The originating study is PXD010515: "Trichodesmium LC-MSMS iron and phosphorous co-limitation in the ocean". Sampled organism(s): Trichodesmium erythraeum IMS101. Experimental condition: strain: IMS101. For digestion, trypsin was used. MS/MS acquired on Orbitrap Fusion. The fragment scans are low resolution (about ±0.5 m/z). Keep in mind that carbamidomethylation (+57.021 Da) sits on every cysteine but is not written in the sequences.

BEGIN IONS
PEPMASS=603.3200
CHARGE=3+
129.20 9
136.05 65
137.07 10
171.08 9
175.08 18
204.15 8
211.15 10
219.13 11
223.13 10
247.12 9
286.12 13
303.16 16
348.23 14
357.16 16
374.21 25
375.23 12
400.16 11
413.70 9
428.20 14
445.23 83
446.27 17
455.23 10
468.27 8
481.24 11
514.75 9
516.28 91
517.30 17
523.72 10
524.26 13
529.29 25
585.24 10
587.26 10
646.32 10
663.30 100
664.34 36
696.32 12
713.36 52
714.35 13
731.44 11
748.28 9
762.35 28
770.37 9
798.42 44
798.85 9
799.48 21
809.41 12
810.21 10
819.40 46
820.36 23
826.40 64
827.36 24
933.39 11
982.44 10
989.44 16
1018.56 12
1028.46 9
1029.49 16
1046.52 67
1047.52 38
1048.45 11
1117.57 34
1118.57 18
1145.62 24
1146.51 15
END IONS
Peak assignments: y1 175.08, y3 303.16, y4 374.21, y5 445.23, y5^2 223.13, y6 516.28, y7 663.30, y8 762.35, y9 819.40, y10 982.44, b6 713.36, b7 826.40, b7^2 413.70, b8 989.44, b9 1046.52, b9^2 524.26, b10 1145.62, y3-NH3 286.12, y5-NH3 428.20, y7-NH3 646.32, b6-NH3 696.32, b7-NH3 809.41, b9-H2O 1028.46, b9-H2O^2 514.75, a7 798.42, y4-NH3 or b6^2 357.16, immonium Y 136.05, y5 13C 446.27, y6 13C 517.30, y7 13C 664.34, b6 13C 714.35, y9 13C 820.36, b7 13C 827.36, b9 13C 1047.52, b10 13C 1146.51
Sequence: QLREEGIYGVFAAAGAR
Estimated confidence: 0.99
Alternatives: -
Mods: none
Monoisotopic mass: 1806.9377 Da
Precursor error: +0.3 ppm
Explained intensity: 75%
Bonds covered: 10 of 16
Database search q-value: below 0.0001
Stretches of unproven order: Q1-G6, G15-A16